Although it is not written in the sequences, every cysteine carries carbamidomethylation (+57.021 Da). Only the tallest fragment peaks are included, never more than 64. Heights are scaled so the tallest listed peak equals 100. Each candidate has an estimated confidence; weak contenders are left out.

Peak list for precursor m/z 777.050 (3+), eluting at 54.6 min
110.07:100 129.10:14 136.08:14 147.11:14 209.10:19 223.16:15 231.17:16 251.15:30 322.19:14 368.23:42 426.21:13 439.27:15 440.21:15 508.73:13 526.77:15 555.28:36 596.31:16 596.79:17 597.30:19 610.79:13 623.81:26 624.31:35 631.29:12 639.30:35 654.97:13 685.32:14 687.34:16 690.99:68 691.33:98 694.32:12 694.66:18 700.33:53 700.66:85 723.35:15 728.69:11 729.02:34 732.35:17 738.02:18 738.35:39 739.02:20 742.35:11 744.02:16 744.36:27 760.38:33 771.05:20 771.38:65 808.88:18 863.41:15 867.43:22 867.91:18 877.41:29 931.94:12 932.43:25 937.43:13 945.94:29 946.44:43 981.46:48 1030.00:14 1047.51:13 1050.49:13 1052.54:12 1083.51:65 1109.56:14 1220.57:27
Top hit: VGNPLDRDTDHGPQNHHAHLV
Probability: 99%
Next best: none
Formula: C98H149N35O32; Matched intensity: 54%; Precursor neutral mass: 2328.128 Da; Order not shown by the fragments: G2-N3, P4-D6, R7-D8, T9-D10, P13-N15, L20-V21
Identified fragments: 110.07 -> imm H, 129.10 -> a2, 209.10 -> int. HA, 223.16 -> int. HL-CO, 231.17 -> y2, 251.15 -> int. HL, 322.19 -> int. AHL, 368.23 -> y3, 439.27 -> y4, 526.77 -> y9++, 555.28 -> y10++, 596.31 -> b6, 597.30 -> int. PLDRD, 610.79 -> b11++, 623.81 -> y11++, 624.31 -> y11++ isotope, 639.30 -> b12++, 685.32 -> int. PQNHHA, 744.02 -> y20+++, 744.36 -> y20+++ isotope, 771.38 -> prec-NH3+++, 808.88 -> b15++, 867.43 -> b8, 877.41 -> b16++, 937.43 -> b17-NH3++, 945.94 -> b17++, 946.44 -> b17++ isotope, 981.46 -> b18++, 1030.00 -> y18++, 1052.54 -> y9, 1083.51 -> b10, 1109.56 -> y10, 1220.57 -> b11

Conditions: Biological source: Homo sapiens. Fragmentation mode: HCD.